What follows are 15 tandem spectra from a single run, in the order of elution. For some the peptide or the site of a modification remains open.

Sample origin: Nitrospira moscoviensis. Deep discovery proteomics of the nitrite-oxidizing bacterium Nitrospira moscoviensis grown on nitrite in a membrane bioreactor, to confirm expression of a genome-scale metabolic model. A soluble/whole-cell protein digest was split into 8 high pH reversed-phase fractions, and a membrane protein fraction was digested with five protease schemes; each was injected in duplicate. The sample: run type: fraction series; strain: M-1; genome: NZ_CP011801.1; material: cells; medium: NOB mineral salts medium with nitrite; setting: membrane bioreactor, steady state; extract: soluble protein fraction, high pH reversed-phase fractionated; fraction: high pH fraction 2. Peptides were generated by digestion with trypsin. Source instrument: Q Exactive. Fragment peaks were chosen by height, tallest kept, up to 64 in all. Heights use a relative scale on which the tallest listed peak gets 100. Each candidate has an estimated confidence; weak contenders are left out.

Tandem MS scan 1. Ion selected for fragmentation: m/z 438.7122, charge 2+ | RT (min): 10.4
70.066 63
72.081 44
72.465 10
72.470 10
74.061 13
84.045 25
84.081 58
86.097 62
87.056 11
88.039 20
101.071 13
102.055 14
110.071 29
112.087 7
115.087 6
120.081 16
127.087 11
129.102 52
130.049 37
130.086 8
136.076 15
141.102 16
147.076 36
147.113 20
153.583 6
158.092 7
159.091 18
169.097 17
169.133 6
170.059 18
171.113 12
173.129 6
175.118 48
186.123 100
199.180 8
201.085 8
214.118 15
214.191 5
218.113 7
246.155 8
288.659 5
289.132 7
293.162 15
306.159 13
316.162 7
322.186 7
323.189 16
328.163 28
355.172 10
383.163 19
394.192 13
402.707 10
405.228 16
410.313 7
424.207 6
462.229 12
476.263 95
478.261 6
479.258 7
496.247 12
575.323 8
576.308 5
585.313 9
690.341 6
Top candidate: SSAHIYAQ (75%) / EGGGPGQFK (5%) / another sequence or form (20%)
Annotated peaks for the first candidate: 84.05 immonium Q-NH3 | 86.10 immonium L/I | 101.07 immonium Q | 110.07 immonium H | 130.05 y1-NH3 | 136.08 immonium Y | 147.08 y1 | 201.09 y2-NH3 | 218.11 y2 | 316.16 y5²⁺ | 355.17 a4 | 383.16 b4 | 496.25 b5

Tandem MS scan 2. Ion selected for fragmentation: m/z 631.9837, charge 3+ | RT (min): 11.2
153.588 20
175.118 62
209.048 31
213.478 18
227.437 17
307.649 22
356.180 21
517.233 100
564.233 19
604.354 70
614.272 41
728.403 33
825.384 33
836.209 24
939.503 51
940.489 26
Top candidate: RADSSPPNQPNGPEAAKR via the M+2 peak (90%)
Elemental formula: C77H126N28O28 | Bond coverage: 7 of 17 | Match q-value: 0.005
Annotated peaks: 175.12 y1 | 307.65 b6²⁺ | 356.18 b7²⁺ | 517.23 b5 | 728.40 y7 | 825.38 b8 | 939.50 y9

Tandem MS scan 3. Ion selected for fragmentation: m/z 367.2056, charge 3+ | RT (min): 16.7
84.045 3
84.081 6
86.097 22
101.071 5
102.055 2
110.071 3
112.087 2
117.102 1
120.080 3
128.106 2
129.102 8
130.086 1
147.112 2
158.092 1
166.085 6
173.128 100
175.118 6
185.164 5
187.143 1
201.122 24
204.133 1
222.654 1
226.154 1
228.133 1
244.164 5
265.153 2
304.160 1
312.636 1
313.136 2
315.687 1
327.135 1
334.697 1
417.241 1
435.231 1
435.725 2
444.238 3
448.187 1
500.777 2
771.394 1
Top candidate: SLKPEQIER (95%)
Elemental formula: C47H82N14O16 | Bond coverage: 5 of 8 | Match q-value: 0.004
Annotated peaks: 84.05 immonium E-H2O | 84.08 immonium K-NH3 | 86.10 immonium L/I | 101.07 immonium Q | 102.06 immonium E | 112.09 immonium R-NH3 | 158.09 y1-NH3 | 173.13 a2 | 175.12 y1 | 201.12 b2 | 226.15 int(KP) | 304.16 y2 | 417.24 y3 | 771.39 y6

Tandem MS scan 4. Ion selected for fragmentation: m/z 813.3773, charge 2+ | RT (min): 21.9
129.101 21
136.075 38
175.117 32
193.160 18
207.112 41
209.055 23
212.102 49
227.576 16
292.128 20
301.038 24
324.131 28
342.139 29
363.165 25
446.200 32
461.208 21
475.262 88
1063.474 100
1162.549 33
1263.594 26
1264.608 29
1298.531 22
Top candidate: AYQTVSGQNSN[Deamidated]NSVR (80%) / AYQTVSGQN[Deamidated]SNNSVR (5%) / another sequence or form (15%)
Annotated peaks for the first candidate: 136.08 immonium Y | 175.12 y1 | 207.11 a2 | 292.13 int(YQ) | 363.17 b3 | 446.20 b4-H2O | 475.26 y4 | 1063.47 y10 | 1162.55 y11 | 1263.59 y12 | 1264.61 y12 M+1

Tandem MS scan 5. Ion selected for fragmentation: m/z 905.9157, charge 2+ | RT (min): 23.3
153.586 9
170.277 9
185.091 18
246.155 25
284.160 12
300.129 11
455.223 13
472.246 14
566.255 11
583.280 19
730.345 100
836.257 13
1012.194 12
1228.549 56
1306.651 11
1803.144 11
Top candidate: SPVNGQPTANDPGQSDAR (90%)
Elemental formula: C72H115N25O30 | Bond coverage: 7 of 17 | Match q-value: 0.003
Annotated peaks: 185.09 b2 | 246.16 y2 | 284.16 b3 | 300.13 int(NGQ) | 455.22 b5 | 566.26 y11²⁺ | 583.28 b6 | 730.35 y7 | 1228.55 y12

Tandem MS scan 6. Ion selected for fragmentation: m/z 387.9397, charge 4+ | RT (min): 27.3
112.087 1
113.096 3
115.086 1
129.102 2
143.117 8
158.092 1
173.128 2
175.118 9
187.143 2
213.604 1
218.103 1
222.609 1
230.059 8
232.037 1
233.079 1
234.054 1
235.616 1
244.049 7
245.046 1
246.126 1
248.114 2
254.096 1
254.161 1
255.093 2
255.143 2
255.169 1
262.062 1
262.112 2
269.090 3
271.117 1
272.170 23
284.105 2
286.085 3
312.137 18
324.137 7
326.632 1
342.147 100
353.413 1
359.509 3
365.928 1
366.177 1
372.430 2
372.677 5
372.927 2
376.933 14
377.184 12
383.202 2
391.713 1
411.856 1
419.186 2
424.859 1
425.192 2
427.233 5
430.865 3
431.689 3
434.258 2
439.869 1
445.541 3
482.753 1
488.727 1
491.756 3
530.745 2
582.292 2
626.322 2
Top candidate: TLTVNEARPQEPR + a calcium ion in place of two protons (+37.947 Da) (site open) (90%)
Annotated peaks: 112.09 immonium R-NH3 | 158.09 y1-NH3 | 175.12 y1 | 187.14 a2 | 254.16 y2-H2O | 255.14 y2-NH3 | 272.17 y2 | 383.20 y3-H2O | 391.71 y6²⁺ | 411.86 y10³⁺ | 427.23 y7²⁺ | 445.54 y11³⁺ | 626.32 y5

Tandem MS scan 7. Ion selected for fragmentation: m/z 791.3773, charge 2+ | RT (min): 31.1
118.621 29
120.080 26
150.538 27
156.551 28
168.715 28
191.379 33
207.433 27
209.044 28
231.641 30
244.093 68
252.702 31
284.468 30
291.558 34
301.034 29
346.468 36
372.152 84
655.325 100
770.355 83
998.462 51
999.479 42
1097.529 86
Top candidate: DQQLVEVN[Deamidated]SAHGAGR (90%)
Elemental formula: C64H104N22O25 | Bond coverage: 6 of 14 | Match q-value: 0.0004
Annotated peaks: 244.09 b2 | 372.15 b3 | 655.33 y7 | 770.36 y8 | 998.46 y10 | 1097.53 y11

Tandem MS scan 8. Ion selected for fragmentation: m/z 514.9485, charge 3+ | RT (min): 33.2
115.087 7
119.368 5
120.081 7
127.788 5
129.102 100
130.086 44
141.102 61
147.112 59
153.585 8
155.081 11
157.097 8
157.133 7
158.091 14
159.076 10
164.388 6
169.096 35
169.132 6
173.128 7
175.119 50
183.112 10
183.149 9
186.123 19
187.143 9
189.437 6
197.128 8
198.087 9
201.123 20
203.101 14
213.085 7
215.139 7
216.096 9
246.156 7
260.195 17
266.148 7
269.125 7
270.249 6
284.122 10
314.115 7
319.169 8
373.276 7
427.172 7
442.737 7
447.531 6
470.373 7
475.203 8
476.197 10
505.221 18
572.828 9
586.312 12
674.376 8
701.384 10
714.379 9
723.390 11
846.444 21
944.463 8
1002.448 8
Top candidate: PATEGKLSQEELIK (99%)
Elemental formula: C67H115N17O24 | Bond coverage: 7 of 13 | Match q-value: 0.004
Annotated peaks: 129.10 y1-H2O | 130.09 y1-NH3 | 141.10 a2 | 147.11 y1 | 169.10 b2 | 187.14 y3²⁺ | 260.20 y2 | 373.28 y3 | 572.83 y10²⁺ | 714.38 y13-H2O²⁺ | 723.39 y13²⁺ | 846.44 y7

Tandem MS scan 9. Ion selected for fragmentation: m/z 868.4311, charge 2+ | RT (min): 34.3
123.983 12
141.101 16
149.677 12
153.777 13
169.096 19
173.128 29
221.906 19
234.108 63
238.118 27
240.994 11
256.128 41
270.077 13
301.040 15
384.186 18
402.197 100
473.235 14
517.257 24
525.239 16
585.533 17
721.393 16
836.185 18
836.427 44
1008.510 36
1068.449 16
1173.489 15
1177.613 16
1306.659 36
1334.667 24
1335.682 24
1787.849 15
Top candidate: RPQPEIN[Deamidated]ATPASAPASQ (90%)
Elemental formula: C73H118N22O27 | Bond coverage: 6 of 16 | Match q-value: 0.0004
Annotated peaks: 141.10 int(PA-CO) | 169.10 int(PA) | 234.11 y2 | 238.12 int(PAS-H2O) | 256.13 int(PAS) | 384.19 y4-H2O | 402.20 y4 | 473.24 y5 | 721.39 b6 | 836.43 b7 | 1008.51 b9 | 1334.67 b13 | 1335.68 b13 M+1

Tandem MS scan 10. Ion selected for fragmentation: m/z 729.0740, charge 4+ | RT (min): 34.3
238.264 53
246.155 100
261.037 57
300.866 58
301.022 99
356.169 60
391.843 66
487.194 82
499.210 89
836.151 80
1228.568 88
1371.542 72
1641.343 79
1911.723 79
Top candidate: HEGYPMKNSGSPVN[Deamidated]GQPTANDPGQSDAR via the M+1 peak (40%) / HEGYPMKN[Deamidated]SGSPVNGQPTANDPGQSDAR via the M+1 peak (5%) / another sequence or form (55%)
Annotated peaks for the first candidate: 246.16 y2 | 487.19 b4 | 1228.57 y12

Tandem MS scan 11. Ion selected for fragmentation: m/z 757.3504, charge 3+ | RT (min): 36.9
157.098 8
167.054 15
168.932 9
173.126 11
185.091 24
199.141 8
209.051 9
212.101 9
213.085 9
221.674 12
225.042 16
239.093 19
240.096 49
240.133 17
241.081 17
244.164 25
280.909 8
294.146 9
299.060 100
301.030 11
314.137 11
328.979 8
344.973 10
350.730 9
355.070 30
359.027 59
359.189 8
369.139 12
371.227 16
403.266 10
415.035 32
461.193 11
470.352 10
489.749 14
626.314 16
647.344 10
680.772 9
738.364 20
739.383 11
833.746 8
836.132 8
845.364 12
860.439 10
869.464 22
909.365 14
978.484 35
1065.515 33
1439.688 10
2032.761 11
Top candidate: EQETTEIGSTQSPSFDEQKK via the M+1 peak (60%) / another sequence or form (40%)
Annotated peaks: 240.10 b2-H2O | 241.08 b2-NH3 | 359.19 int(IGST) | 369.14 b3-H2O | 403.27 y3 | 489.75 y8²⁺ | 647.34 y5 | 978.48 y8 | 1065.52 y9

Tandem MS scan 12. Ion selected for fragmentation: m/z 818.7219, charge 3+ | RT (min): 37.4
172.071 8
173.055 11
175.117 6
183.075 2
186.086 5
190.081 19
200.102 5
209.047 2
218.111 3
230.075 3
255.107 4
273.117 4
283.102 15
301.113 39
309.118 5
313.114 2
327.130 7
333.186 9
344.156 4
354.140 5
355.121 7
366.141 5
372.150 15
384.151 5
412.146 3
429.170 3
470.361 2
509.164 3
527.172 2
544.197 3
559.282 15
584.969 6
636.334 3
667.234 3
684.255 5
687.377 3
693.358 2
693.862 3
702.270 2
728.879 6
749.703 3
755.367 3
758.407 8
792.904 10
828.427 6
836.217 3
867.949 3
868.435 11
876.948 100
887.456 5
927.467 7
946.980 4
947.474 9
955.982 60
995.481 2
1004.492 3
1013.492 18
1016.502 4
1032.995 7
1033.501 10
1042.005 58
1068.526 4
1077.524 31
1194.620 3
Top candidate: N[Deamidated]GQAGDGTPAGAANRVEEAKPEASR (95%)
Elemental formula: C98H160N34O40 | Bond coverage: 19 of 24 | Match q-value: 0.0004
Annotated peaks: 173.06 b2 | 175.12 y1 | 186.09 int(GQ) | 200.10 int(QA) | 230.08 int(GDG) | 273.12 a3 | 283.10 b3-H2O | 301.11 b3 | 333.19 y3 | 344.16 a4 | 354.14 b4-H2O | 355.12 b4-NH3 | 372.15 b4 | 412.15 b5-NH3 | 429.17 b5 | 527.17 b6-NH3 | 544.20 b6 | 559.28 y5 | 636.33 y11²⁺ | 684.26 b8-H2O | 687.38 y6 | 693.36 y12²⁺ | 693.86 y12²⁺ M+1 | 702.27 b8 | 728.88 y13²⁺ | 758.41 y7 | 792.90 y15²⁺ | 828.43 y16²⁺ | 867.95 y17-H2O²⁺ | 868.44 y17-NH3²⁺ | 876.95 y17²⁺ | 887.46 y8 | 927.47 y18²⁺ | 946.98 y19-H2O²⁺ | 947.47 y19-NH3²⁺ | 955.98 y19²⁺ | 1004.49 y20-H2O²⁺ | 1013.49 y20²⁺ | 1016.50 y9 | 1033.00 y21-H2O²⁺ | 1033.50 y21-NH3²⁺ | 1042.01 y21²⁺ | 1068.53 y22-H2O²⁺ | 1077.52 y22²⁺

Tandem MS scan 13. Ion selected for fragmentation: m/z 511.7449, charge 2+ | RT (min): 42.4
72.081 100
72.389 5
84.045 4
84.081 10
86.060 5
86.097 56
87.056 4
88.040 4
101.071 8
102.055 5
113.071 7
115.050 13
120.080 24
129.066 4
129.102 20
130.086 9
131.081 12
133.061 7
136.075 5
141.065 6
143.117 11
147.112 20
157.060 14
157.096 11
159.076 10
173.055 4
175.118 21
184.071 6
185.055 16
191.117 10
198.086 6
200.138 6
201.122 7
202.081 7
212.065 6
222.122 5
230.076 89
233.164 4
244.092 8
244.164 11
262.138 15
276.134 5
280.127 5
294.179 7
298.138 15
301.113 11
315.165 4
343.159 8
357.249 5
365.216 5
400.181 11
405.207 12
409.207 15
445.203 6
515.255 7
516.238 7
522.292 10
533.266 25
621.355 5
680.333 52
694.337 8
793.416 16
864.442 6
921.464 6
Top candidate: NN[Deamidated]IFQTER (50%) / N[Deamidated]NIFQTER (45%)
Annotated peaks for the first candidate: 84.05 immonium E-H2O | 86.10 immonium L/I | 87.06 a1 | 101.07 immonium Q | 102.06 immonium E | 120.08 immonium F | 175.12 y1 | 202.08 a2 | 212.07 b2-H2O | 230.08 b2 | 276.13 int(FQ) | 315.17 a3 | 343.16 b3 | 405.21 y3 | 515.26 y4-H2O | 516.24 y4-NH3 | 533.27 y4 | 680.33 y5 | 793.42 y6

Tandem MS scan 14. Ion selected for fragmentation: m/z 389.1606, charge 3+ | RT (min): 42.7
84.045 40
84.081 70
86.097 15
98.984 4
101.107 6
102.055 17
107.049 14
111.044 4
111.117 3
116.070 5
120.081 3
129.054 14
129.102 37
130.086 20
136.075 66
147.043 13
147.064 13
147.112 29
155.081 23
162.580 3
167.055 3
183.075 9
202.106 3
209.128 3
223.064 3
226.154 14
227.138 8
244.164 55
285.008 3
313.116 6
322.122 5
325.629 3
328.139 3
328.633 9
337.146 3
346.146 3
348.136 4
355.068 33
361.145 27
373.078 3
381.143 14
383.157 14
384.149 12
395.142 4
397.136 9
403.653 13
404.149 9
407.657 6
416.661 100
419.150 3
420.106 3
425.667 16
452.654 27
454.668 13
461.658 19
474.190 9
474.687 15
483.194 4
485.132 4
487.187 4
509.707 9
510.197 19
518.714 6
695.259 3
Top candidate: EAYELYDPK + a calcium ion in place of two protons (+37.947 Da) (site open) (90%)
Annotated peaks: 84.05 immonium E-H2O | 84.08 immonium K-NH3 | 86.10 immonium L/I | 101.11 immonium K | 102.06 a1 | 129.10 y1-H2O | 130.09 y1-NH3 | 136.08 immonium Y | 147.11 y1 | 183.08 b2-H2O | 226.15 y2-H2O | 227.14 y2-NH3 | 244.16 y2 | 328.14 y5-H2O²⁺ | 328.63 y5-NH3²⁺ | 337.15 y5²⁺ | 346.15 y8³⁺ | 383.16 precursor-H2O³⁺ | 397.14 y3 | 474.19 y7-H2O²⁺ | 474.69 y7-NH3²⁺ | 483.19 y7²⁺ | 509.71 y8-H2O²⁺ | 510.20 y8-NH3²⁺ | 518.71 y8²⁺

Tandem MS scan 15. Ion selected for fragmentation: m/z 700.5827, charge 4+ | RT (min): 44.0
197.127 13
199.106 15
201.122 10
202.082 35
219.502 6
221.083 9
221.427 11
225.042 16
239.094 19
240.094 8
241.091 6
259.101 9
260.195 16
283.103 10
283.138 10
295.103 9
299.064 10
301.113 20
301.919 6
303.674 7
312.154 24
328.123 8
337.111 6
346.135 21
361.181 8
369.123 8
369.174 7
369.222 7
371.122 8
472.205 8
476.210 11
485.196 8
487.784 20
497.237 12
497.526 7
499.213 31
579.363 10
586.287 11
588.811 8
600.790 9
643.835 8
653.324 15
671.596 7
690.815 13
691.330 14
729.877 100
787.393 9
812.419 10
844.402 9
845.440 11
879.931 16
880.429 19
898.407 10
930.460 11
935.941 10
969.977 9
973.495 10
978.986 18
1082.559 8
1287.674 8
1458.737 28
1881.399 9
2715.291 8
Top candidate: NSGSPVN[Deamidated]GQPTANDPGQSDARGESTLLK via the M+1 peak (85%) / another sequence or form (15%)
Elemental formula: C113H184N36O47 | Bond coverage: 12 of 27
Annotated peaks: 197.13 int(PV) | 199.11 int(PT) | 202.08 b2 | 241.09 b3-H2O | 259.10 b3 | 260.20 y2 | 283.14 int(GQP) | 301.11 int(N[Deamidated]GQ) | 312.15 int(PVN[Deamidated]) | 328.12 b4-H2O | 346.14 b4 | 369.17 int(PVN[Deamidated]G) | 485.20 int(PGQSD) | 487.78 y9²⁺ | 497.24 int(PVN[Deamidated]GQ) | 499.21 int(PTAND) | 588.81 y11²⁺ | 643.84 y12-H2O²⁺ | 729.88 y14²⁺ | 787.39 y15²⁺ | 844.40 y16²⁺ | 879.93 y17²⁺ | 880.43 y17²⁺ M+1 | 930.46 y18²⁺ | 969.98 y19-H2O²⁺ | 978.99 y19²⁺ | 1458.74 y14